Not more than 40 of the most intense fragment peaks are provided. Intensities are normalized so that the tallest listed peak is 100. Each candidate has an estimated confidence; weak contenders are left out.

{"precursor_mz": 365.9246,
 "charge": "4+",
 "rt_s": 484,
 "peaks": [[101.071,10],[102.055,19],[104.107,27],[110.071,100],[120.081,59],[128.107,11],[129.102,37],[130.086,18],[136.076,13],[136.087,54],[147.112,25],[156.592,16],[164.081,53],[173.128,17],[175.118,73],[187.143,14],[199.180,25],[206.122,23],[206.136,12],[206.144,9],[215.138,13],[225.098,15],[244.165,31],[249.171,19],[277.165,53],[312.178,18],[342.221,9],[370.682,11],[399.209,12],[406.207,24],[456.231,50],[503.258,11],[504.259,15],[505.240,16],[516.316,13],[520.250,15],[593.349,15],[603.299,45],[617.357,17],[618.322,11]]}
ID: (+26.02)-HLENNSHFGSHR, 85%
Mods: an acetaldehyde adduct on the N-terminus | Monoisotopic mass: 1459.6705 Da | Precursor error: -0.8 ppm | Intensity explained: 62% | Bonds covered: 10 of 11 | From protein: ATP-dependent RNA helicase A (Dhx9, O70133) | Protein's organism: Mus musculus | Measured neutral mass: 1459.669 Da
Fragment matches:
110.071	immonium H
175.118	y1
120.081	immonium F
136.087	a1
164.081	b1
277.165	b2
456.231	y4
603.299	y5
406.207	b3
249.171	a2
102.055	immonium E
312.178	y2
156.592	y2^2
225.098	int SH
520.250	b4
399.209	y3
370.682	y6^2

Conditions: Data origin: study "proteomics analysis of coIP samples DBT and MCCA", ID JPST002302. Sample source (organism): Mus musculus. The sample: treatment: anti-MCCA antibody pull-down. Protein cleavage by trypsin. Setup: Q Exactive, HCD.